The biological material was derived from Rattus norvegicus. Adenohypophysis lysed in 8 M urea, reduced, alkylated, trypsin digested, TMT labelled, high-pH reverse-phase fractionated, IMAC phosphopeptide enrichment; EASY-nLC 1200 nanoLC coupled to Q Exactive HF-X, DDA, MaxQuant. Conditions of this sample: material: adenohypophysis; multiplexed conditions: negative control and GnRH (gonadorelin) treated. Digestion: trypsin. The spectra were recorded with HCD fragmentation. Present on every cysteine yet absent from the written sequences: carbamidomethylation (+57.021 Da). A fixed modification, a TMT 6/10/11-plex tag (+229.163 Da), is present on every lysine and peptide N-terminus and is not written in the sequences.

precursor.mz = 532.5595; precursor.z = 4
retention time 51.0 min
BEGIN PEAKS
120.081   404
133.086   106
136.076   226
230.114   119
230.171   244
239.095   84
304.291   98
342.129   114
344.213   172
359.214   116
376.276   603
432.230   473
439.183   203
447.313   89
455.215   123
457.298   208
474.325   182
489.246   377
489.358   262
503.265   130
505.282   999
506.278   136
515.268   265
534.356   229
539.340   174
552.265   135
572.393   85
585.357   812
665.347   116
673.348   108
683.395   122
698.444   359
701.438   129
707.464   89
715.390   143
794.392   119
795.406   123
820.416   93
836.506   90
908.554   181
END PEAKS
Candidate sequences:
1. NLQIPPEDLIEM[Oxidation]LK | fairly confident, 90%
Modified residues: oxidation on M12 | Mass error: +1.2 ppm | Protein match: Secretogranin-2 (Scg2, P10362) | Residues whose order the peaks leave open: P5-M12
Peak labels: 230.171 cleaved tag; 342.129 int. PED; 344.213 b1; 376.276 y1; 439.183 int. PPED; 455.215 int. PEDL; 457.298 b2; 489.358 y2; 552.265 int. PPEDL; 585.357 b3; 665.347 int. PPEDLI; 683.395 y10-CH4SO++; 698.444 b4; 701.438 y4-CH4SO; 715.390 y10++